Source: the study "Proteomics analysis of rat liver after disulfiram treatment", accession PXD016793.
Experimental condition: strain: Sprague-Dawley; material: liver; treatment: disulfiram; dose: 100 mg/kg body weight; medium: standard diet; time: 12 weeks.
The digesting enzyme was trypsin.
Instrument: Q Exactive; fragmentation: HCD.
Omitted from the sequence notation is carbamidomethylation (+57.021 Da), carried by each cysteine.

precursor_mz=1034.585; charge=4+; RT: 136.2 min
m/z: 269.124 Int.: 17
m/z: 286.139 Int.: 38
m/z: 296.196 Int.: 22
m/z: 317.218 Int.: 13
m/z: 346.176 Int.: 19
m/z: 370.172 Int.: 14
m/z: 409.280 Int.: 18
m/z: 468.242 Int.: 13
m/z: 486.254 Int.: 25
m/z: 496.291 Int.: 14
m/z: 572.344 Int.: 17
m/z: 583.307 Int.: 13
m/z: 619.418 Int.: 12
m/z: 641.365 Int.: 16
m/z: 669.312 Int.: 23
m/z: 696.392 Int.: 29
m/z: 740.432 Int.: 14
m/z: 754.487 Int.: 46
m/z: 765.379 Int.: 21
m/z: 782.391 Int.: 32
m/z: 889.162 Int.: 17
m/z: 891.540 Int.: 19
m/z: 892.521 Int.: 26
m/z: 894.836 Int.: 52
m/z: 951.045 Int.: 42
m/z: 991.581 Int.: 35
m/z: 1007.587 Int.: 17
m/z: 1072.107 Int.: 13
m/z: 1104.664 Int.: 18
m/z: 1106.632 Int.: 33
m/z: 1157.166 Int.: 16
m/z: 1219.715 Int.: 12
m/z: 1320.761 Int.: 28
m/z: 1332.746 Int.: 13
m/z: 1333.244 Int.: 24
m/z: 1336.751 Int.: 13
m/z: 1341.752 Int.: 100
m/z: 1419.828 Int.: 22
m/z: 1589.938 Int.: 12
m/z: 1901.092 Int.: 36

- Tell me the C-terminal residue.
  K (lysine).

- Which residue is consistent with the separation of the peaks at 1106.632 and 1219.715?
  The step is 113.083; leucine or isoleucine (L/I) has residue mass 113.084 and matches it.

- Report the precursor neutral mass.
  Evaluating 4 × (m/z − 1.00728) gives 4134.311 Da.

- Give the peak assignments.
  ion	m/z
y26 2+	1341.752
y26 3+	894.836
y7	754.487
y18 2+	951.045
b3	286.139
y18	1901.092
b10	991.581
y10	1106.632
b7	696.392
y12	1320.761
b9	892.521
b5	486.254
y26-H2O 2+ isotope	1333.244
y13	1419.828
int. PVV	296.196
y8	891.540
b11	1104.664
int. IPVV	409.280
int. PVVLY	572.344
int. PGN	269.124
y19 2+	1007.587
y22 2+	1157.166
int. PGNT	370.172
y20 2+	1072.107
y26-H2O 2+	1332.746
b6	583.307
y3	317.218
b5-H2O	468.242
b13-H2O	1336.751
y15	1589.938
y11	1219.715
int. PIPVVL	619.418

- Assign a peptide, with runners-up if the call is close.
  {"VADLSPIPVVLYSVPGNTGLELPVDAVVTLSQHPNIIGLK": 0.99}

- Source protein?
  4-hydroxy-2-oxoglutarate aldolase, mitochondrial (Hoga1, A6JHA2), residues 151 to 190.

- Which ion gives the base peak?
  m/z 1341.752, ion y26 2+, the last 26 residues (PGNTGLELPVDAVVTLSQHPNIIGLK), charge 2+.

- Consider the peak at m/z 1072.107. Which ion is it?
  m/z 1072.107 is y20 2+: the last 20 residues (ELPVDAVVTLSQHPNIIGLK), charge 2+.

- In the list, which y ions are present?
  y3, y7, y8, y10, y11, y12, y13, y15, y18, y19, y20, y22 and y26.